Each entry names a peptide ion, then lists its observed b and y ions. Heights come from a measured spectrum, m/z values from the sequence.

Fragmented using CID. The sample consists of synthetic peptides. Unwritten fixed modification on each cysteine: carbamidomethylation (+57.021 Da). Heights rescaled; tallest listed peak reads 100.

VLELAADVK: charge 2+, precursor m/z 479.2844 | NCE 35
	745.409 (100) <y7+>
	213.160 (28) <b2+>
	616.366 (24) <y6+>
	503.282 (19) <y5+>
	432.245 (12) <y4+>
	342.202 (11) <b3+>
	455.286 (9) <b4+>
	712.388 (8) <b7+>
	246.181 (7) <y2+>
	526.324 (7) <b5+>
	361.208 (5) <y3+>
	858.493 (5) <y8+>
	597.361 (4) <b6+>
	429.750 (3) <y8++>
	811.456 (3) <b8+>
	373.208 (2) <y7++>

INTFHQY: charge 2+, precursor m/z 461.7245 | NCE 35
	695.315 (100) <y5+>
	228.134 (36) <b2+>
	594.267 (21) <y4+>
	809.358 (20) <y6+>
	329.182 (12) <b3+>
	447.199 (11) <y3+>
	613.309 (6) <b5+>
	741.368 (6) <b6+>
	182.081 (4) <y1+>
	405.182 (4) <y6++>
	310.140 (3) <y2+>
	371.188 (3) <b6++>
	348.161 (2) <y5++>
	476.250 (2) <b4+>

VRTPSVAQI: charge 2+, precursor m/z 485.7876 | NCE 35
	420.240 (100) <b8++>
	640.378 (25) <b6+>
	711.415 (21) <b7+>
	356.211 (16) <b7++>
	839.473 (14) <b8+>
	331.198 (8) <y3+>
	260.160 (7) <y2+>
	715.398 (5) <y7+>
	357.224 (4) <b3+>
	614.351 (4) <y6+>
	256.177 (3) <b2+>
	541.309 (3) <b5+>
	430.266 (2) <y4+>
	454.277 (2) <b4+>

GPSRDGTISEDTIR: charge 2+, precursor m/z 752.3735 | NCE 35
	1115.496 (100) <b11+>
	991.505 (65) <y9+>
	389.251 (59) <y3+>
	513.242 (39) <b5+>
	720.352 (32) <y6+>
	1000.469 (25) <b10+>
	1106.532 (25) <y10+>
	504.278 (24) <y4+>
	1329.628 (14) <b13+>
	675.336 (12) <y12++>
	833.436 (12) <y7+>
	784.395 (9) <b8+>
	398.215 (8) <b4+>
	631.820 (8) <y11++>
	1216.544 (7) <b12+>
	633.320 (6) <y5+>
	723.863 (6) <y13++>
	496.256 (4) <y9++>
	288.203 (3) <y2+>
	570.263 (3) <b6+>
	608.776 (3) <b12++>
	671.311 (3) <b7+>
	871.427 (3) <b9+>
	934.484 (3) <y8+>
	558.252 (2) <b11++>
	417.222 (1) <y7++>
	467.746 (1) <y8++>
	665.318 (1) <b13++>